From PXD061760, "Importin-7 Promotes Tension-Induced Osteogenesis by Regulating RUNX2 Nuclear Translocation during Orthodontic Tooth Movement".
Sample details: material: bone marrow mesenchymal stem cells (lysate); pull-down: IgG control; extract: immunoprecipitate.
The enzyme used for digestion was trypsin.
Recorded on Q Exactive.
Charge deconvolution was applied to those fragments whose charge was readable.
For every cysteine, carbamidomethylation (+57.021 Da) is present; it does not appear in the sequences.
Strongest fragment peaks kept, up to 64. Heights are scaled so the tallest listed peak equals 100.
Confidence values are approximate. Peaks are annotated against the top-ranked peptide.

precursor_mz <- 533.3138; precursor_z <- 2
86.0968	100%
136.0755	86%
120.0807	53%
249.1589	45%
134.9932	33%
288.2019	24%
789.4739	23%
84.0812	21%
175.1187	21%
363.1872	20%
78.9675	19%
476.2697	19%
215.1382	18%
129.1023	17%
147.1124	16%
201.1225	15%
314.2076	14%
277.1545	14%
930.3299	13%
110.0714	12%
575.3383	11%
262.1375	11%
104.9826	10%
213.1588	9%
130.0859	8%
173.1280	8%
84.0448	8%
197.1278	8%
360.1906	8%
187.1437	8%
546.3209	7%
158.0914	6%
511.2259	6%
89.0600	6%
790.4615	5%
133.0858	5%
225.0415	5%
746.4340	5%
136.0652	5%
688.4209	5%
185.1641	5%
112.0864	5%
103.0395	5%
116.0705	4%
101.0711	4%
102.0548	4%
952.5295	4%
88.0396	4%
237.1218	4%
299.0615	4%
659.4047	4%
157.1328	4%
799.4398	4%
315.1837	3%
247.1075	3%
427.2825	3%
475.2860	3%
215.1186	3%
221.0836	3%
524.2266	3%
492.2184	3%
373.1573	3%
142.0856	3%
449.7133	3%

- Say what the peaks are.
  147.1124 (y(1)); 262.1375 (y(2)); 363.1872 (y(3)); 476.2697 (y(4)); 575.3383 (y(5)); 688.4209 (y(6)); 789.4739 (y(7)); 952.5295 (y(8)); 277.1545 (b(2)); 129.1023 (y(1)-H2O); 130.0859 (y(1)-NH3); 360.1906 (b(3)-H2O); 249.1589 (a(2)); 185.1641 (internal LV-CO); 187.1437 (internal TL-CO); 197.1278 (internal TL-H2O); 213.1588 (internal LV); 215.1382 (internal TL); 314.2076 (internal TLV); 84.0812 (immonium K-NH3); 86.0968 (immonium L/I); 88.0396 (immonium D); 136.0755 (immonium Y)

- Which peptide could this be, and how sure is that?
  LYTLVITDK
Match confidence: almost certain, 99%

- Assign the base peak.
  m/z 86.0968 is identified as immonium L/I, representing the immonium ion of leucine or isoleucine.

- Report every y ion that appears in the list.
  y1, y2, y3, y4, y5, y6, y7 and y8.

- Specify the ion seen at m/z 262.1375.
  The peak at m/z 262.1375 is y(2): the last 2 residues (DK), charge 1+.